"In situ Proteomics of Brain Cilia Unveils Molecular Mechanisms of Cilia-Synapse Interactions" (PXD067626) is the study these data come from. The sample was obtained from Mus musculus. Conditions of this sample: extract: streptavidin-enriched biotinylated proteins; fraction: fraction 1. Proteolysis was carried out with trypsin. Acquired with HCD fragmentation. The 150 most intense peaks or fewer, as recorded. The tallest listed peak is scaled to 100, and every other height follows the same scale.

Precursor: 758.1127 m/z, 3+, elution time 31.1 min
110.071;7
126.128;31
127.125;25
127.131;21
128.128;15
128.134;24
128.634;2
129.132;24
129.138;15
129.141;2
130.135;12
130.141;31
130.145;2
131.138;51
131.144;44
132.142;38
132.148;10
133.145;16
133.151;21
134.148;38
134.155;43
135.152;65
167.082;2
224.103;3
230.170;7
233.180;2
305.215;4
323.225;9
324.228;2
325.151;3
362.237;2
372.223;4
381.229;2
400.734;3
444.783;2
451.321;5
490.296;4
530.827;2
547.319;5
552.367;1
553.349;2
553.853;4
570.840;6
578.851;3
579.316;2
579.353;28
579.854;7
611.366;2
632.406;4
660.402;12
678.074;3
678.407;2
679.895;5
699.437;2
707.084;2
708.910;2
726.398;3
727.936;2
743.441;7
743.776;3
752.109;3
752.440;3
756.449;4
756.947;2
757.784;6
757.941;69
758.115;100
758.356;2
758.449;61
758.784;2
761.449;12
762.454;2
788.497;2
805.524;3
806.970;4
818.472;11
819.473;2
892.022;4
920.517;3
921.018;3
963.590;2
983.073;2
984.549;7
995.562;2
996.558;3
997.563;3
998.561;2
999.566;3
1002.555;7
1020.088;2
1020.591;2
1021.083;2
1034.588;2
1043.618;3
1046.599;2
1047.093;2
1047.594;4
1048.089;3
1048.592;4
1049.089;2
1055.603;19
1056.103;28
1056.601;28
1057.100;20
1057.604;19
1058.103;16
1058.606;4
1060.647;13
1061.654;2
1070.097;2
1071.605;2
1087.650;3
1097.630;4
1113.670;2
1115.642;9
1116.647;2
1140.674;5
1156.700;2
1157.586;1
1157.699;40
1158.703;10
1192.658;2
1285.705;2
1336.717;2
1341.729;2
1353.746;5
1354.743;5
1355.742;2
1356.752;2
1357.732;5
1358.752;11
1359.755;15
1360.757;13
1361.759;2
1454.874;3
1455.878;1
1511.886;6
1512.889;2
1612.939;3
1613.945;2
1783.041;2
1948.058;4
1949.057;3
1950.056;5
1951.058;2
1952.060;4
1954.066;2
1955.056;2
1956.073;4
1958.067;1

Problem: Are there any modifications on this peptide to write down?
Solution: Yes, specifically a TMTpro tag on the N-terminus and a TMTpro tag on K17.

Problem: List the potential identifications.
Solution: (tmtpro)-GQGLTGPSLPPGTPTRK(tmtpro)
Est. probability: 99%

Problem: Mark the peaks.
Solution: precursor+++ at 758.12; reporter ion at 135.15; precursor+++ isotope at 758.45; reporter ion at 131.14; reporter ion at 131.14; reporter ion at 134.16; y8 at 1157.70; reporter ion at 134.15; reporter ion at 132.14; reporter ion at 126.13; reporter ion at 130.14; y8++ at 579.35; reporter ion at 127.13; reporter ion at 128.13; reporter ion at 129.13; reporter ion at 127.13; reporter ion at 133.15; reporter ion at 133.15; reporter ion at 128.13; reporter ion at 129.14; y7 at 1060.65; b4 at 660.40; reporter ion at 130.14; b5 at 761.45; b6 at 818.47; reporter ion at 132.15; y8 isotope at 1158.70; b9 at 1115.64; b8-H2O at 984.55; b5-H2O at 743.44; y8++ isotope at 579.85; b8 at 1002.56; y12 at 1511.89; y8-NH3++ at 570.84; b3 at 547.32; y1 at 451.32; y8-NH3 at 1140.67; b2 at 490.30; b9-H2O at 1097.63; y12++ at 756.45; a4 at 632.41; y15++ at 892.02; y13++ at 806.97; tag ion at 305.22; precursor-H2O+++ at 752.11; y13 at 1612.94; precursor-H2O+++ isotope at 752.44; a9 at 1087.65; y7-NH3 at 1043.62; y11 at 1454.87; y4 at 805.52; precursor+++ 2nd isotope at 758.78; b9 isotope at 1116.65; b1 at 362.24; y11++ at 727.94; reporter ion at 130.15; y4-NH3 at 788.50; y7++ at 530.83; y12++ isotope at 756.95; y12 isotope at 1512.89; b6 isotope at 819.47; y5-H2O++ at 444.78; y6 at 963.59; y15 at 1783.04; y7 isotope at 1061.65; reporter ion at 129.14; b5 isotope at 762.45; y13 isotope at 1613.95; y11 isotope at 1455.88

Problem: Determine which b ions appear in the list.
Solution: b1, b2, b3, b4, b5, b6, b8 and b9.

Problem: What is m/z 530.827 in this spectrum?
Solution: The annotation at m/z 530.827 is y7++, which stands for the last 7 residues (PGTPTRK), charge 2+.

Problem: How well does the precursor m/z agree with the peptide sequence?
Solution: Calculated m/z: 758.1138; error: -1.5 ppm.

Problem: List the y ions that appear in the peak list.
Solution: y1, y4, y6, y7, y8, y11, y12, y13 and y15.